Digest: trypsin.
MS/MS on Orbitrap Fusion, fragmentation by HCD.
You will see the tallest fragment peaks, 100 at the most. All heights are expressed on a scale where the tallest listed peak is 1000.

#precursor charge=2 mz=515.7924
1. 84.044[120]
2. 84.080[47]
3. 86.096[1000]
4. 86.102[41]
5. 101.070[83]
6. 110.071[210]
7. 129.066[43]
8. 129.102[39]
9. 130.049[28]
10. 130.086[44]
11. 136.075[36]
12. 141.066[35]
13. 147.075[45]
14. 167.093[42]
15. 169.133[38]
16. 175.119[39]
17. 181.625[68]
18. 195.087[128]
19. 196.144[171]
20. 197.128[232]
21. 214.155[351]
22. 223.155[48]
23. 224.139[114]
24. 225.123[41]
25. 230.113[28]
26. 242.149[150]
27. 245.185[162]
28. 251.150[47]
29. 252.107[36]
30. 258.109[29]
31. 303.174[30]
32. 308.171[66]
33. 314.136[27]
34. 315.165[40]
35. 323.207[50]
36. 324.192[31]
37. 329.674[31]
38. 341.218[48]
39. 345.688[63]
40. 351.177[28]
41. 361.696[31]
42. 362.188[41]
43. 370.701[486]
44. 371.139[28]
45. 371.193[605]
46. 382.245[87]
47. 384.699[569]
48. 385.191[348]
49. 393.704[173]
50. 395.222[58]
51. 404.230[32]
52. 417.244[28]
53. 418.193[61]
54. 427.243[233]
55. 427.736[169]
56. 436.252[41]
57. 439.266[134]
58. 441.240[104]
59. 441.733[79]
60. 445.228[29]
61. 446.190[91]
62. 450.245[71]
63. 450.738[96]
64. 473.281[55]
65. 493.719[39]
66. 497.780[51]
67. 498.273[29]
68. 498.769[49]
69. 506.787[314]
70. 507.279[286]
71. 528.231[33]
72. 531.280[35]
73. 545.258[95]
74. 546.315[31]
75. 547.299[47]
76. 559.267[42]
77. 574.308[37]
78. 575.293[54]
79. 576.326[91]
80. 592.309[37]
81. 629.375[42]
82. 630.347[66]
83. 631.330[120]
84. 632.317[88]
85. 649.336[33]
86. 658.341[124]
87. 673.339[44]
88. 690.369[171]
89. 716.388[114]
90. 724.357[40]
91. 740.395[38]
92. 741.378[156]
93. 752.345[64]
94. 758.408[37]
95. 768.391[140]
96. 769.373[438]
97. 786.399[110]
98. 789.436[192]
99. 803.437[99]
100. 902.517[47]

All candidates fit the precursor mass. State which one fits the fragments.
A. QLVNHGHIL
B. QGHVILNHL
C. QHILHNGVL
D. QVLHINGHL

A fits best. How many b and y ions does each candidate match? 15 for A, 2 for B, 2 for C and 6 for D.

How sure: confident
Fragment matches: {"Q-NH3 immonium": 84.04, "L/I immonium": 86.10, "a1": 101.07, "H immonium": 110.07, "internal HG-CO": 167.09, "internal HG": 195.09, "a2": 214.16, "internal HI-CO": 223.16, "b2-H2O": 224.14, "b2-NH3": 225.12, "b2": 242.15, "y2": 245.19, "internal HI": 251.15, "internal NH": 252.11, "internal GHI": 308.17, "b3-H2O": 323.21, "b3-NH3": 324.19, "b3": 341.22, "y6^2+": 345.69, "internal VNH": 351.18, "y3": 382.25, "b7-H2O^2+": 384.70, "b7-NH3^2+": 385.19, "b7^2+": 393.70, "y7^2+": 395.22, "y4": 439.27, "b8-H2O^2+": 441.24, "b8-NH3^2+": 441.73, "internal HGHI": 445.23, "internal NHGH": 446.19, "b8^2+": 450.25, "precursor-H2O^2+": 506.79, "precursor-NH3^2+": 507.28, "b5-H2O": 574.31, "b5-NH3": 575.29, "y5": 576.33, "b6-H2O": 631.33, "b6-NH3": 632.32, "b6": 649.34, "y6-NH3": 673.34, "y6": 690.37, "a7": 758.41, "b7-H2O": 768.39, "b7-NH3": 769.37, "b7": 786.40, "y7": 789.44, "y8": 902.52}